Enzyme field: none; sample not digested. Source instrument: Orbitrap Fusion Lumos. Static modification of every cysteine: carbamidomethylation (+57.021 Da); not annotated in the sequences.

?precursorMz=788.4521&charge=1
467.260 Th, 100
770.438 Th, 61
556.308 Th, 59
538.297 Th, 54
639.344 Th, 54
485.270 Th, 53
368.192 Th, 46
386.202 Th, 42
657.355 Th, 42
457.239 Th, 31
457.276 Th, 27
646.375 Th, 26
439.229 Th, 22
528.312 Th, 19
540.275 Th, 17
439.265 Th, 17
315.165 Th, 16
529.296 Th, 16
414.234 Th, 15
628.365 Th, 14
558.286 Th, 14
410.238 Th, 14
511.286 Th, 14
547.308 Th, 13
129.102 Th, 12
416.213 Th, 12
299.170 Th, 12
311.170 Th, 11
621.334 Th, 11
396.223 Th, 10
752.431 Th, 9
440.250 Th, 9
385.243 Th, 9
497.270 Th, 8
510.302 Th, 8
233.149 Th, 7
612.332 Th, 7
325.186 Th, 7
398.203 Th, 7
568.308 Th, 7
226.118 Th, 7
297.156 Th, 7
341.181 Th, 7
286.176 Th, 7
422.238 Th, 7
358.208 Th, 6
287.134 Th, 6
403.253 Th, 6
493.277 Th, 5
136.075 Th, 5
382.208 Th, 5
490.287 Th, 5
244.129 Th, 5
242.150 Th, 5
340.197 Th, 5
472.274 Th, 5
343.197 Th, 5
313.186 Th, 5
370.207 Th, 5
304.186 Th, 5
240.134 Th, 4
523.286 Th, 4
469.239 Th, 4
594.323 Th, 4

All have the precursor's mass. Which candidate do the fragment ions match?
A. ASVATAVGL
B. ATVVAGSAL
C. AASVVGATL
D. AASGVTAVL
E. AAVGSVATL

Answer: E, AAVGSVATL.

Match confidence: 0.99
Interpreted peaks: 226.118: internal VGS-H2O; 233.149: y2+; 242.150: b3+; 244.129: internal VGS; 286.176: y3-H2O+; 299.170: b4+; 304.186: y3+; 315.165: internal AVGS; 343.197: internal VGSV; 358.208: a5+; 368.192: b5-H2O+; 385.243: y4-H2O+; 386.202: b5+; 403.253: y4+; 457.276: a6+; 467.260: b6-H2O+; 472.274: y5-H2O+; 485.270: b6+; 490.287: y5+; 528.312: a7+; 529.296: y6-H2O+; 538.297: b7-H2O+; 547.308: y6+; 556.308: b7+; 628.365: y7-H2O+; 639.344: b8-H2O+; 646.375: y7+; 657.355: b8+; 770.438: parent-H2O+